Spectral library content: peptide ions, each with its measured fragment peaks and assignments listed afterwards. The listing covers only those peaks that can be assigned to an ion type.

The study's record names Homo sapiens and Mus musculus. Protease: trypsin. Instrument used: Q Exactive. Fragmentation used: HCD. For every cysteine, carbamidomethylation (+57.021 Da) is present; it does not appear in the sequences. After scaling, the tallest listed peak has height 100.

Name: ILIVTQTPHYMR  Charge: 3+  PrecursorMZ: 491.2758
<peaks>
110.072	61 <H immonium>
136.076	40 <Y immonium>
175.119	83 <y1>
199.181	100 <a2>
227.176	63 <b2>
352.169	11 <y5 2+>
469.227	12 <y3>
517.247	33 <y8 2+>
566.785	12 <y9 2+>
703.333	74 <y5>
751.461	19 <b7-H2O>
804.385	33 <y6>
932.439	20 <y7>
1033.490	45 <y8>
</peaks>
Estimated confidence: 0.99

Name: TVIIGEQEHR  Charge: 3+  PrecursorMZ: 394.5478
<peaks>
84.045	18 <E-H2O immonium>
86.097	100 <L/I immonium>
101.072	12 <Q immonium>
102.055	10 <E immonium>
110.072	14 <H immonium>
112.088	3 <R-NH3 immonium>
143.118	3 <int. IG-CO>
158.093	2 <y1-NH3>
159.077	3 <int. GE-CO>
171.113	3 <int. IG>
173.129	72 <a2>
175.119	19 <y1>
183.113	3 <b2-H2O>
185.165	5 <int. VI-CO>
187.072	3 <int. GE>
199.181	33 <int. II-CO>
201.124	19 <b2>
213.160	2 <int. VI>
227.176	6 <int. II>
276.138	2 <y4-H2O 2+>
312.179	8 <y2>
378.176	12 <y6 2+>
434.717	15 <y7 2+>
441.222	3 <y3>
491.260	3 <y8 2+>
569.280	7 <y4>
698.323	2 <y5>
738.323	3 <y6-NH3>
755.344	43 <y6>
868.427	8 <y7>
</peaks>
Estimated confidence: 0.99

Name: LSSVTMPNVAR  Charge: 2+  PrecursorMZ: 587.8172
<peaks>
86.097	100 <L/I immonium>
87.056	6 <N immonium>
104.053	8 <M immonium>
158.093	5 <y1-NH3>
173.129	14 <a2>
175.119	29 <y1>
183.113	9 <b2-H2O>
201.123	17 <b2>
270.145	21 <b3-H2O>
478.756	6 <y9-H2O 2+>
556.321	37 <y5>
687.362	15 <y6>
788.409	41 <y7>
887.482	7 <y8>
974.511	14 <y9>
1061.543	5 <y10>
</peaks>
Estimated confidence: 0.99